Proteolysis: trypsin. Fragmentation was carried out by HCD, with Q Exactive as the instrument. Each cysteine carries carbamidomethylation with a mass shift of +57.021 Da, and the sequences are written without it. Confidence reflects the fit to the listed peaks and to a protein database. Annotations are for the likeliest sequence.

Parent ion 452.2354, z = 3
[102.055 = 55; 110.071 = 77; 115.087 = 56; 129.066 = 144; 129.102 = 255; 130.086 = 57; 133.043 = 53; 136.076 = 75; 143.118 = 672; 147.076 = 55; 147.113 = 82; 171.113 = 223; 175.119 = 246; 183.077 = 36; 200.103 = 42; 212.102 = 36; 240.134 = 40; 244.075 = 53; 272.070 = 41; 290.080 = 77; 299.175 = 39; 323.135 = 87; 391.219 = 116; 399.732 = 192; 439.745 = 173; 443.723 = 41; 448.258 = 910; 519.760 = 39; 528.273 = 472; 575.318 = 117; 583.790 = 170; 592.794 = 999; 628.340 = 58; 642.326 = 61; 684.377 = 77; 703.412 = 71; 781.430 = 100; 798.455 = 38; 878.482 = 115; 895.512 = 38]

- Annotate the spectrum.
  102.055 immonium E
133.043 immonium C(cam)
143.118 a2
171.113 b2
175.119 y1
272.070 internal EC-H2O
290.080 internal EC
391.219 y7-NH3 2+
399.732 y7 2+
439.745 y8-NH3 2+
519.760 y9-NH3 2+
528.273 y9 2+
583.790 y10-H2O 2+
592.794 y10 2+
642.326 y11 2+
684.377 y6-NH3
781.430 y7-NH3
798.455 y7
878.482 y8-NH3
895.512 y8

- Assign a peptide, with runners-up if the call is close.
    AVECPPPRTTAR [good]
  AVECPPPTRTAR [speculative]